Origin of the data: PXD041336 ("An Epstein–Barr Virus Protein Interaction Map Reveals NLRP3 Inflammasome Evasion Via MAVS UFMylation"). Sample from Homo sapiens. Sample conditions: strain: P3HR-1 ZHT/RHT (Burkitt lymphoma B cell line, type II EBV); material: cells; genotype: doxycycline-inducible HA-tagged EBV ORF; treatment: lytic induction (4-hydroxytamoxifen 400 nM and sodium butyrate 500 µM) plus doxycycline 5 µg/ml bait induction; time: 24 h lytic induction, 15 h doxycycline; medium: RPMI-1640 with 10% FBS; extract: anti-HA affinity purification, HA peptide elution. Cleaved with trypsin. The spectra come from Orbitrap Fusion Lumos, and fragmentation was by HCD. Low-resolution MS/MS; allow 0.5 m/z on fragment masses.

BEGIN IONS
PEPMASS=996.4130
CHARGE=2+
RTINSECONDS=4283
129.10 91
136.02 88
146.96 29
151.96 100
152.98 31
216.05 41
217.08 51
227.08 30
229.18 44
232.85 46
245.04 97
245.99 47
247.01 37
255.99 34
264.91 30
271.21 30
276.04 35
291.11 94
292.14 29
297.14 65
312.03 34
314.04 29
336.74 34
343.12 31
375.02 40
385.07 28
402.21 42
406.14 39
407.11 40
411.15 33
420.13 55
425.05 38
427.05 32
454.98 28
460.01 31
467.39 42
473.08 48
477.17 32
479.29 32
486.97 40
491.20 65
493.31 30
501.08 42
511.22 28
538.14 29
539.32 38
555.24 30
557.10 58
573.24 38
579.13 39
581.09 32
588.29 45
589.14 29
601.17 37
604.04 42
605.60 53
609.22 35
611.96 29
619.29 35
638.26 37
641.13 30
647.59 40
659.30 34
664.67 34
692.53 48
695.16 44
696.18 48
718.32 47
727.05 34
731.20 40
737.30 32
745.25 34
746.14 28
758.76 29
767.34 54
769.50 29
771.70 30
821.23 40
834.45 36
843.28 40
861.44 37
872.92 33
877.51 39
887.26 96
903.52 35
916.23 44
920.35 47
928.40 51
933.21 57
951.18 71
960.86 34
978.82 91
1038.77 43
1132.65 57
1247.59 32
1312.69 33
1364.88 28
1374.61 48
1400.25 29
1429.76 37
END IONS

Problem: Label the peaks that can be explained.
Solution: {"129.10": "y1-H2O", "136.02": "immonium Y", "146.96": "y1", "217.08": "a2", "227.08": "b2-H2O", "245.04": "b2", "291.11": "y3", "420.13": "y4", "473.08": "b4-NH3", "491.20": "y5", "601.17": "b5-H2O", "619.29": "b5", "638.26": "y6", "767.34": "y7"}

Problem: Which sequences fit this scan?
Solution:
1. EDMNEYSNIEEFAEGSK | 0.99

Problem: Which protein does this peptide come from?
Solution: Heterogeneous nuclear ribonucleoprotein D-like (HNRNPDL, O14979), residues 121 to 137.

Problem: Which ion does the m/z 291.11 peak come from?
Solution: The ion observed at m/z 291.11 is y3. It represents the last 3 residues (GSK), charge 1+.

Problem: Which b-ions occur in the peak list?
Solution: b2 and b5.